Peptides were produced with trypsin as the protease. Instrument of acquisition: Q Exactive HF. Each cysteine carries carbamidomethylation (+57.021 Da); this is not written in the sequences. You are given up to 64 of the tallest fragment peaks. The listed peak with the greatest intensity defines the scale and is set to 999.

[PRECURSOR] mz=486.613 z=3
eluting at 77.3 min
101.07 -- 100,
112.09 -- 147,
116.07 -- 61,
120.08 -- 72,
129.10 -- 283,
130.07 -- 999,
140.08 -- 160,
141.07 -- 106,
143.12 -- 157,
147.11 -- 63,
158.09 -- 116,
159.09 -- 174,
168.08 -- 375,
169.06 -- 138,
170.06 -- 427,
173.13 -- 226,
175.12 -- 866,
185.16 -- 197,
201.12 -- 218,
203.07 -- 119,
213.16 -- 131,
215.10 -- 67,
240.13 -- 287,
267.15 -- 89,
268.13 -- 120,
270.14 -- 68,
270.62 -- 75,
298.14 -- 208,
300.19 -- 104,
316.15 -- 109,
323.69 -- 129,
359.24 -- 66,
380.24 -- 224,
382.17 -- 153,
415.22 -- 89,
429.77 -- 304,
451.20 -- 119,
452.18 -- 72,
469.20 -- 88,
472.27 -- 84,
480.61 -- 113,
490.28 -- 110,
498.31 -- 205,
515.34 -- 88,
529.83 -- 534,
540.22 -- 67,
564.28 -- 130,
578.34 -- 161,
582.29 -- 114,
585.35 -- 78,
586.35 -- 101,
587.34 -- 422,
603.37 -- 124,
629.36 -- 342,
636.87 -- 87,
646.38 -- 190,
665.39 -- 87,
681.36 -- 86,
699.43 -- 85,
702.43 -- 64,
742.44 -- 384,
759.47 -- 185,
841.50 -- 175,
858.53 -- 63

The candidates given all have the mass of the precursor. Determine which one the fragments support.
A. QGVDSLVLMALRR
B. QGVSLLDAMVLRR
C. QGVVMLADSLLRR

QGVDSLVLMALRR, option A. The b and y ions that match come to 12 for A, 4 for B and 4 for C.

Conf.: 0.99
Ions assigned: a1 = 101.07, R-NH3 immonium = 112.09, a2 = 158.09, b2-H2O = 168.08, b2-NH3 = 169.06, internal SL-CO = 173.13, y1 = 175.12, internal LV-CO = 185.16, internal SL = 201.12, internal DS = 203.07, internal LV = 213.16, internal VD = 215.10, b3-H2O = 267.15, b3-NH3 = 268.13, internal SLV = 300.19, y5^2+ = 323.69, y6^2+ = 380.24, b4-H2O = 382.17, internal VDSL = 415.22, y7^2+ = 429.77, b5-H2O = 469.20, internal MALR = 472.27, prec-H2O^3+ = 480.61, y4-NH3 = 498.31, y4 = 515.34, y9^2+ = 529.83, y10-H2O^2+ = 578.34, b6-H2O = 582.29, y10^2+ = 587.34, y5-NH3 = 629.36, y11^2+ = 636.87, y5 = 646.38, y12^2+ = 665.39, b7-H2O = 681.36, y6-NH3 = 742.44, y6 = 759.47, y7-NH3 = 841.50, y7 = 858.53